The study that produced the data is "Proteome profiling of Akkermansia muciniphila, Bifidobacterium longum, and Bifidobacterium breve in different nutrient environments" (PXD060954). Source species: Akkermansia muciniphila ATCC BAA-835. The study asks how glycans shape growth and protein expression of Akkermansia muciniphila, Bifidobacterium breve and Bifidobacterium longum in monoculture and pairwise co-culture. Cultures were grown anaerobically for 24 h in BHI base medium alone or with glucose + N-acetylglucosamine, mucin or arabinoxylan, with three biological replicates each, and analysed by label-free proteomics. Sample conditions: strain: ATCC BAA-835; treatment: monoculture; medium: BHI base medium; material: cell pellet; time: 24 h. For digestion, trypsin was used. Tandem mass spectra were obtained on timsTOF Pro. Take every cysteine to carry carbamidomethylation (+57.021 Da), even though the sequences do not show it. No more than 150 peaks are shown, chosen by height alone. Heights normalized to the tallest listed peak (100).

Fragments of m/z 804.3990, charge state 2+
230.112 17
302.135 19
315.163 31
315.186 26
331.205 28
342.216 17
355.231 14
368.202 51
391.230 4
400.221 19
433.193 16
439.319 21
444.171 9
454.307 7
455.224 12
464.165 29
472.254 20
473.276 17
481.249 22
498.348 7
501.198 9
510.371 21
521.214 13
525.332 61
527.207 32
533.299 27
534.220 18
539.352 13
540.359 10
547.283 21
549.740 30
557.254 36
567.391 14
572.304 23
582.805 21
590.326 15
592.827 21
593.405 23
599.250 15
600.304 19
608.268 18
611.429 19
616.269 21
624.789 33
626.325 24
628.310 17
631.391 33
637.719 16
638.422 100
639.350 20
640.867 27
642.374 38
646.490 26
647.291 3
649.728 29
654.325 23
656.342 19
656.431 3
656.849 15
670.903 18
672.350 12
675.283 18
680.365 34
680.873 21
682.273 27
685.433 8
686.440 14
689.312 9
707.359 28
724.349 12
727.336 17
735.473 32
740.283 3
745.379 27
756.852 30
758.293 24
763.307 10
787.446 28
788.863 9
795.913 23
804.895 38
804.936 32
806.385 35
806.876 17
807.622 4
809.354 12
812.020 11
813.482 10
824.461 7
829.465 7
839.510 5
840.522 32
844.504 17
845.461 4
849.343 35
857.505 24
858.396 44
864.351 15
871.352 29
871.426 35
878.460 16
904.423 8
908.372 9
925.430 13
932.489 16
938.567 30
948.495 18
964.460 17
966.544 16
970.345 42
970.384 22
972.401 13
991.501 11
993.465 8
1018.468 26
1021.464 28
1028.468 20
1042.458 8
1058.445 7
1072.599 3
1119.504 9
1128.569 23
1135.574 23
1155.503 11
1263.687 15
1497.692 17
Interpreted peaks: 444.171 [y3], 501.198 [y4], 758.293 [y6], 970.384 [y8], 355.231 [b3], 454.307 [b4], 567.391 [b5], 638.422 [b6], 735.473 [b7], 740.283 [y6-H2O]
Best hit: LLQVLAPDEQGFYD
Confidence in the match: 0.55